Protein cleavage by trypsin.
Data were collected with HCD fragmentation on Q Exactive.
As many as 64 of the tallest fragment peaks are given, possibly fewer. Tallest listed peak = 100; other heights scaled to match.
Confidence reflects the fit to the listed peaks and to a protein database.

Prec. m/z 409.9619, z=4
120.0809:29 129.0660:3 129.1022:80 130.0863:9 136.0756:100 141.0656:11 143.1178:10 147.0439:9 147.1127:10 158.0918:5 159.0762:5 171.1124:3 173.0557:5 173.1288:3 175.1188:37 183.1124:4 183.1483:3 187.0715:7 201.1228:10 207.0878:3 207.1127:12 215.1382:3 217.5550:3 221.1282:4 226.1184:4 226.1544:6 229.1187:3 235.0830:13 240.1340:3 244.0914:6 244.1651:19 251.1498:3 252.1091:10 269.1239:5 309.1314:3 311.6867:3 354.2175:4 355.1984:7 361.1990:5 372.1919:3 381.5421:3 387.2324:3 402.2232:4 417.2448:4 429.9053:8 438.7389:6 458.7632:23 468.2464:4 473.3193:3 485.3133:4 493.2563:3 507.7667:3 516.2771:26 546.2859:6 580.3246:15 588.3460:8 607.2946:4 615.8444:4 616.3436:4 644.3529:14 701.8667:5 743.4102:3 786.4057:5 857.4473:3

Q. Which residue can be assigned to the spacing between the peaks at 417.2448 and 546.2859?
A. The gap equals 129.0411 and corresponds to glutamate (E), which has a residue mass of 129.0426.

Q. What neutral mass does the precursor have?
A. 1635.818 Da, the result of (m/z minus 1.00728) times 4.

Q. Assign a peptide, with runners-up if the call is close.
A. YADGAKDITRELER (0.99)

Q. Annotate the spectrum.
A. y1 +R = 175.1188; y3 +LE = 417.2448; y4 +E = 546.2859; y6++ +TR = 402.2232; y7++ +I = 458.7632; y8++ +D = 516.2771; y9++ +K = 580.3246; y10++ +A = 615.8444; y11++ +G = 644.3529; y11+++ = 429.9053; y12++ +D = 701.8667; y12+++ = 468.2464; y1-NH3 = 158.0918; y6-NH3 = 786.4057; y8-NH3++ = 507.7667; a2 = 207.1127; int. GA = 129.0660; int. AD-CO = 159.0762; int. DG = 173.0557; int. AD = 187.0715; int. DI-CO = 201.1228; int. IT = 215.1382; int. DI = 229.1187; int. ADG = 244.0914; imm(Y) = 136.0756; y10++ M+1 = 616.3436

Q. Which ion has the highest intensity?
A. m/z 136.0756: imm(Y), the immonium ion of tyrosine.